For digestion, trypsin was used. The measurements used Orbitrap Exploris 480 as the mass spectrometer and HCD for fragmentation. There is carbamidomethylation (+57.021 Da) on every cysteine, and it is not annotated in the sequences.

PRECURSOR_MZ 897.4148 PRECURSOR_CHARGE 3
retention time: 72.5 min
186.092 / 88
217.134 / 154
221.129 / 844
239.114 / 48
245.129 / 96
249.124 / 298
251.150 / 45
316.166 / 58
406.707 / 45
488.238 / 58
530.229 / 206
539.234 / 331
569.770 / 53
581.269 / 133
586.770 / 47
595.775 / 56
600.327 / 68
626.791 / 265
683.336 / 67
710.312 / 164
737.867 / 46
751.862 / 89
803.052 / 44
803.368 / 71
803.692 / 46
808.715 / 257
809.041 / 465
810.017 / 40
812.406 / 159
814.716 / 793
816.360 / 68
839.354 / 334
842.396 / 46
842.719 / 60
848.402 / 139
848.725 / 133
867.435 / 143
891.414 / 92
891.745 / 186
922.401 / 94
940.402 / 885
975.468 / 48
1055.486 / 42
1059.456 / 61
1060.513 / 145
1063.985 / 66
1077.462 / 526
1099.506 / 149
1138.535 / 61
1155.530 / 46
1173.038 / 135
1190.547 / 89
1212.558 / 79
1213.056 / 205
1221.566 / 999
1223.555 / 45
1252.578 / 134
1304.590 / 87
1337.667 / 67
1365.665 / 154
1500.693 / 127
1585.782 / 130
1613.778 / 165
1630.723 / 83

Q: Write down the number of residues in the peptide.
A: The peptide has 21 residues.

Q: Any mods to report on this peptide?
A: No, none.

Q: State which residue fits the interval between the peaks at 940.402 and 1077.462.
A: The spacing of 137.060 matches histidine (H), whose residue mass is 137.059.

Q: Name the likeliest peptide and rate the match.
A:
- FTPFAQRPDYYNLHTEENYER (0.99)

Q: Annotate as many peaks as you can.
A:
m/z 581.269: y4
m/z 710.312: y5
m/z 839.354: y6
m/z 940.402: y7
m/z 1077.462: y8
m/z 539.234: y8 2+
m/z 1190.547: y9
m/z 595.775: y9 2+
m/z 1304.590: y10
m/z 1630.723: y12
m/z 1063.985: y16 2+
m/z 1099.506: y17 2+
m/z 1173.038: y18 2+
m/z 1221.566: y19 2+
m/z 814.716: y19 3+
m/z 249.124: b2
m/z 1060.513: b9
m/z 1500.693: b12
m/z 1613.778: b13
m/z 1055.486: b17 2+
m/z 1059.456: y8-H2O
m/z 530.229: y8-H2O 2+
m/z 586.770: y9-H2O 2+
m/z 1212.558: y19-H2O 2+
m/z 1213.056: y19-NH3 2+
m/z 221.129: a2
m/z 1585.782: a13
m/z 891.414: parent-H2O 3+
m/z 891.745: parent-NH3 3+
m/z 217.134: PF-CO internal
m/z 239.114: HT internal
m/z 245.129: PF internal
m/z 251.150: LH internal
m/z 316.166: PFA internal
m/z 600.327: PFAQR internal